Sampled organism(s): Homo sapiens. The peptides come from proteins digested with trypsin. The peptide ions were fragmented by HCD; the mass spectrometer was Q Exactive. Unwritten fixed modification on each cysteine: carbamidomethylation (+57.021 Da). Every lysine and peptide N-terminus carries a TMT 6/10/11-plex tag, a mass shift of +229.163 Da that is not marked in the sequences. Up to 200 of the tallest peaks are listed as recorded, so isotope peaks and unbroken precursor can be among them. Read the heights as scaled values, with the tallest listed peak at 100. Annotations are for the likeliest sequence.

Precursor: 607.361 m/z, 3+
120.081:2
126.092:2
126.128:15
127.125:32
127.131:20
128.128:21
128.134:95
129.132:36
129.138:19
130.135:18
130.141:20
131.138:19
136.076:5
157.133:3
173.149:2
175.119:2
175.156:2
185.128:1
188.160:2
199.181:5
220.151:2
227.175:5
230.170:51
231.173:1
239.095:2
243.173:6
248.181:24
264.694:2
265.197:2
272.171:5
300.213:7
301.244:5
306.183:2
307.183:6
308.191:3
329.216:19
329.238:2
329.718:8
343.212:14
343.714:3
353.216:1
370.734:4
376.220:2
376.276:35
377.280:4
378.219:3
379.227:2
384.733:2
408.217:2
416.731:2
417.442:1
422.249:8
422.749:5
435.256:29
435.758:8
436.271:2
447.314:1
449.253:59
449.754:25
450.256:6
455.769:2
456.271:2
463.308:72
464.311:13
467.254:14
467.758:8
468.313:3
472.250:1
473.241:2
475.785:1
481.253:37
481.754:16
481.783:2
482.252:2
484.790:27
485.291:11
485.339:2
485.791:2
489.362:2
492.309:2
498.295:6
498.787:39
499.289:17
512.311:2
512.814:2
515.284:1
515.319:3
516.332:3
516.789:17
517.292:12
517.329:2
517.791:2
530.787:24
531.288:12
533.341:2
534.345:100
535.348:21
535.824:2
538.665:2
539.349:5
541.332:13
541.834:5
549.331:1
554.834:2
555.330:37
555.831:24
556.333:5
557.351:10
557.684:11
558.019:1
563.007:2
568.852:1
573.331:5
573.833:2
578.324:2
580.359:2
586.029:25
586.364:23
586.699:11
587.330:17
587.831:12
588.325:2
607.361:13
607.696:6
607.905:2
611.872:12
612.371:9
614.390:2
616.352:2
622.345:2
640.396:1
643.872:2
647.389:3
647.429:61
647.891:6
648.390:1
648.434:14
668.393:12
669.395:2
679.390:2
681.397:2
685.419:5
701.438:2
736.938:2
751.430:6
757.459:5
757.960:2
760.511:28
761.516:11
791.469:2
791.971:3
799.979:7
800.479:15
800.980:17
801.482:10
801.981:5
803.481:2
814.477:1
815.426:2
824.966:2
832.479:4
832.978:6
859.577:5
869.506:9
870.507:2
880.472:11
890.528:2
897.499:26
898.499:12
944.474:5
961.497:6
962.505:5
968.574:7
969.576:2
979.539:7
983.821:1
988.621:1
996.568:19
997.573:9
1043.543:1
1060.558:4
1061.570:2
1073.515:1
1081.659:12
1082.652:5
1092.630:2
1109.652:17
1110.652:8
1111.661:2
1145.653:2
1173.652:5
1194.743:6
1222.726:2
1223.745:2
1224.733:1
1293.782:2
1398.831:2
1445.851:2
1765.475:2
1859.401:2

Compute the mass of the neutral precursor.
1819.061 Da; that is (m/z − 1.00728) times 3.

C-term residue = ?
It is lysine (K).

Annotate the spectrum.
  376.276 y1 +K
  463.308 y2 +S
  534.345 y3 +A
  647.429 y4 +L
  760.511 y5 +L
  859.577 y6 +V
  988.621 y7 +E
  329.238 b1 +V
  485.339 b2 +R
  243.173 b2^2
  685.419 b4 +AE
  343.212 b4^2
  416.731 b5^2 +M[Oxidation]
  961.497 b6 +E
  481.253 b6^2
  1060.558 b7 +V
  530.787 b7^2
  1173.652 b8 +L
  587.330 b8^2
  643.872 b9^2 +L
  679.390 b10^2 +A
  516.332 y3-H2O
  468.313 b2-NH3
  539.349 b3-NH3
  668.393 b4-NH3
  815.426 b5-NH3
  408.217 b5-NH3^2
  897.499 b6-CH4SO
  944.474 b6-NH3
  472.250 b6-H2O^2
  996.568 b7-CH4SO
  1043.543 b7-NH3
  1109.652 b8-CH4SO
  578.324 b8-H2O^2
  301.244 a1
  1145.653 a8
  586.029 precursor-CH4SO^3
  607.361 precursor^3
  157.133 int LA-CO
  185.128 int LA
  199.181 int LL-CO
  227.175 int LL
  230.170 cleaved tag
  126.128 reporter
  127.125 reporter
  127.131 reporter
  128.128 reporter
  128.134 reporter
  129.132 reporter
  129.138 reporter
  130.135 reporter
  130.141 reporter
  131.138 reporter
  231.173 cleaved tag iso1
  343.714 b4^2 iso1
  377.280 y1 iso1
  464.311 y2 iso1
  481.754 b6^2 iso1
  482.252 b6^2 iso2
  531.288 b7^2 iso1
  535.348 y3 iso1
  586.364 precursor-CH4SO^3 iso1
  586.699 precursor-CH4SO^3 iso2
  587.831 b8^2 iso1
  607.696 precursor^3 iso1
  648.434 y4 iso1
  669.395 b4-NH3 iso1
  761.516 y5 iso1
  898.499 b6-CH4SO iso1
  962.505 b6 iso1
  997.573 b7-CH4SO iso1
  1061.570 b7 iso1
  1110.652 b8-CH4SO iso1
  1111.661 b8-CH4SO iso2

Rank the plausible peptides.
1) VRAEM[Oxidation]EVLLASK, 99%

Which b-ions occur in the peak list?
b1, b2, b4, b5, b6, b7, b8, b9 and b10.

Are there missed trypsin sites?
1, on the C-terminal side of R2.

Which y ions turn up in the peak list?
y1, y2, y3, y4, y5, y6 and y7.

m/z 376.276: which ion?
The identity of the m/z 376.276 peak is y1: the last residue (K), charge 1+.